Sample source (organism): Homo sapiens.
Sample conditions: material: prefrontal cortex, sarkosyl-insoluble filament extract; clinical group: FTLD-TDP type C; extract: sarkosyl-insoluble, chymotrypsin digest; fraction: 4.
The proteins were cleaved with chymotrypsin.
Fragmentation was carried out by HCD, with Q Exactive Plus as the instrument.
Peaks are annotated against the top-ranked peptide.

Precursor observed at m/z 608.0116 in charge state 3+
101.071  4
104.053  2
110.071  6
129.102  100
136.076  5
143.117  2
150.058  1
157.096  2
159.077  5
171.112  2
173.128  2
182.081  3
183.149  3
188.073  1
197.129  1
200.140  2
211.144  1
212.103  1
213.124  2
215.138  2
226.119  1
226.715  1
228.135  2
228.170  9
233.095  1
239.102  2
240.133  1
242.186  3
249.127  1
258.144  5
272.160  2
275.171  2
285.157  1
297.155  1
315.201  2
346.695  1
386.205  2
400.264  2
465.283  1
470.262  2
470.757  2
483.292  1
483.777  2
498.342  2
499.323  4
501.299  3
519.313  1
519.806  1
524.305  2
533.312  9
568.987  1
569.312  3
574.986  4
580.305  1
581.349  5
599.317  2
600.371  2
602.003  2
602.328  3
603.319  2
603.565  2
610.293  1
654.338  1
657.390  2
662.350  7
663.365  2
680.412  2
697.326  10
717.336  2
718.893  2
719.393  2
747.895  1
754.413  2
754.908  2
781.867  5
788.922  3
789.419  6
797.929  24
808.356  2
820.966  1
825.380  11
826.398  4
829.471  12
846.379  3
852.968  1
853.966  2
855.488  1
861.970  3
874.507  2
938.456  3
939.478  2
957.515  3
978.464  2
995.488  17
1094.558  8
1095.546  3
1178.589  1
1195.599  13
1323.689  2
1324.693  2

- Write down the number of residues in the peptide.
  Its length is 17 residues.

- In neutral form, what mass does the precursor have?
  Result 1821.013 Da; calc: (m/z − 1.00728) × 3.

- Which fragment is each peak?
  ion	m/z
y(15)++	797.929
y(9)+	995.488
y(11)+	1195.599
y(7)+	825.380
y(6)+	697.326
b(2)+	228.170
y(10)+	1094.558
y(12)++	662.350
y(15)-NH3++	789.419
imm. Y	136.076
int(TVG)	258.144
b(5)+	499.323
y(16)+++	574.986
imm. Q	101.071
y(15)-H2O++	788.922
y(8)+	938.456
y(16)++	861.970
y(1)+	182.081
parent-NH3+++	602.328
int(GLQS)	386.205
y(13)++ isotope	719.393
y(13)++	718.893
int(SAI)	272.160
y(12)+ isotope	1324.693
y(2)+	239.102
parent-H2O+++	602.003
y(12)+	1323.689
y(14)++ isotope	754.908
y(14)++	754.413
y(7)-NH3+	808.356
b(3)+	315.201
y(9)-NH3+	978.464
y(11)-NH3+	1178.589
b(2)-NH3+	211.144
b(16)++	820.966
int(TVG-H2O)	240.133
y(5)+	610.293
y(16)-H2O++	852.968

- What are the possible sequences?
  VKSAIKTVGLQSRTNGY
How sure: almost certain
Competing matches: none